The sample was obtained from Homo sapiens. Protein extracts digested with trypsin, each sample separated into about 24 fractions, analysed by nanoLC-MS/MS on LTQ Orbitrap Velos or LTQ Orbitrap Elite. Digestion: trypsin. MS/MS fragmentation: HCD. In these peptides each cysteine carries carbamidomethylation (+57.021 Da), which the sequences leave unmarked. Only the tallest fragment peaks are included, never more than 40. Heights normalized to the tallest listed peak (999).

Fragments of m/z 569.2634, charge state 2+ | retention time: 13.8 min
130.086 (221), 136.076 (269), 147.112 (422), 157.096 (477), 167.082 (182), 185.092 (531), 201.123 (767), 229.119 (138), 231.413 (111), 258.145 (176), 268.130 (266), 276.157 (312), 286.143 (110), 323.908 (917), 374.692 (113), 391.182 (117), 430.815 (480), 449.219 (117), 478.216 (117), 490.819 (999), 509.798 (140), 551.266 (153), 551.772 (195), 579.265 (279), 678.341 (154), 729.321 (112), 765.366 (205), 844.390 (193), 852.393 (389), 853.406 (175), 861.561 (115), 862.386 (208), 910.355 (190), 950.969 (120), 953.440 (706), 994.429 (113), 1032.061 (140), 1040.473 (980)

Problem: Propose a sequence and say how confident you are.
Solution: PSTSSVTSDEK
Probability correct: 90%
Lower-ranked matches: -

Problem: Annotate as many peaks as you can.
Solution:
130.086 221 y1-NH3
136.076 269 ?
147.112 422 y1
157.096 477 a2
167.082 182 b2-H2O
185.092 531 b2
201.123 767 int VT
229.119 138 ?
231.413 111 ?
258.145 176 a3
268.130 266 b3-H2O
276.157 312 y2
286.143 110 b3
323.908 917 ?
374.692 113 ?
391.182 117 y3
430.815 480 ?
449.219 117 ?
478.216 117 y4
490.819 999 ?
509.798 140 ?
551.266 153 ?
551.772 195 ?
579.265 279 y5
678.341 154 y6
729.321 112 ?
765.366 205 y7
844.390 193 ?
852.393 389 y8
853.406 175 ?
861.561 115 ?
862.386 208 b9
910.355 190 ?
950.969 120 ?
953.440 706 y9
994.429 113 ?
1032.061 140 ?
1040.473 980 y10

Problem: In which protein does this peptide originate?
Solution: GRB2-associated-binding protein 2 (GAB2, Q9UQC2), residues 630 to 640.

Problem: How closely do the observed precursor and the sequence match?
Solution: Since the calculated m/z is 569.2671, the error works out to -6.6 ppm.

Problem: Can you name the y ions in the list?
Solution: y1, y2, y3, y4, y5, y6, y7, y8, y9 and y10.